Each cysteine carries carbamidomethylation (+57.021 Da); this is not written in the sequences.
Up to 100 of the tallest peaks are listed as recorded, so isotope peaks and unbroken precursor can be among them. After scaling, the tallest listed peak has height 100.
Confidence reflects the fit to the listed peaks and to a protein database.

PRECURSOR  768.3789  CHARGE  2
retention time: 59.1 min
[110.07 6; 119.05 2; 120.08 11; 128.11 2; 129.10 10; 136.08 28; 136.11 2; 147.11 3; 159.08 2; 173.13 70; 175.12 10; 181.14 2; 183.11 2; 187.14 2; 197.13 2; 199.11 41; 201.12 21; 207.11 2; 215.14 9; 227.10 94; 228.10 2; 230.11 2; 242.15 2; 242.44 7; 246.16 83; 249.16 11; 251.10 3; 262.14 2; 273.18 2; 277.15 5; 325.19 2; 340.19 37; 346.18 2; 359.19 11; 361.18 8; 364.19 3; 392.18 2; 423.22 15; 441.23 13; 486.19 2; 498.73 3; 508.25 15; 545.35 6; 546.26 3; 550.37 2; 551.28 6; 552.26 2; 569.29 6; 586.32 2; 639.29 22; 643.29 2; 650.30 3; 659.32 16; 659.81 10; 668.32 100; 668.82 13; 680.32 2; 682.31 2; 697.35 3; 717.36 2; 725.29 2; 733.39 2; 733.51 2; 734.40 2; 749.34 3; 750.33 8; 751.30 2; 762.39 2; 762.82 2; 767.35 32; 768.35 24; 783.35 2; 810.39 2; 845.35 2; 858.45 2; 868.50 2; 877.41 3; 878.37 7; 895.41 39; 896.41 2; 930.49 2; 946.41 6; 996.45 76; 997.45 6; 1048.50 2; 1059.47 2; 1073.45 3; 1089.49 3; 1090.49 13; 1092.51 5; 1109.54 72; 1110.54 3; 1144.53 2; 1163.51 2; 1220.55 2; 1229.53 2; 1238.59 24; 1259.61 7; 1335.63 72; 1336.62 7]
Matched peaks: 175.12 is y1 +R; 246.16 is y2 +A; 361.18 is y3 +D; 508.25 is y4 +F; 639.29 is y5 +M; 895.41 is y7 +QQ; 996.45 is y8 +T; 498.73 is y8 2+; 1109.54 is y9 +L; 1238.59 is y10 +E; 1335.63 is y11 +P; 668.32 is y11 2+; 201.12 is b2 +TV; 749.34 is y6-H2O; 750.33 is y6-NH3; 878.37 is y7-NH3; 1092.51 is y9-NH3; 546.26 is y9-H2O 2+; 659.32 is y11-H2O 2+; 659.81 is y11-NH3 2+; 183.11 is b2-H2O; 173.13 is a2; 187.14 is LT-CO internal; 197.13 is VP internal; 199.11 is PE-CO internal; 215.14 is LT internal; 227.10 is PE internal; 230.11 is TQ internal; 340.19 is PEL internal; 441.23 is PELT internal; 569.29 is PELTQ internal; 697.35 is PELTQQ internal; 120.08 is imm F; 228.10 is PE internal M+1; 668.82 is y11 2+ M+1; 896.41 is y7 M+1; 997.45 is y8 M+1; 1110.54 is y9 M+1
Best match: TVPELTQQMFDAR
How sure: 0.99
Modified residues: none | Chemical formula: C66H106N18O22S | Theoretical neutral mass: 1534.7450 Da | Precursor error: -1.1 ppm | Intensity explained: 76% | Bond coverage: 10 of 12 | Protein: Tubulin beta-6 chain (TUBB6, Q9BUF5) | Location: 285-297 | Organism: Homo sapiens | Residues whose order the peaks leave open: T1-V2

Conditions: Species: Homo sapiens. Conditions of this sample: strain: HCA2-hTert; material: primary fibroblasts; genotype: ATG7 knockout; treatment: heavy SILAC labeling (13C6 Arg, 13C6 Lys); time: 2 days of labeling; medium: SILAC MEM with 15% dialyzed FBS; setting: confluent quiescent culture. Fragmentation method: HCD.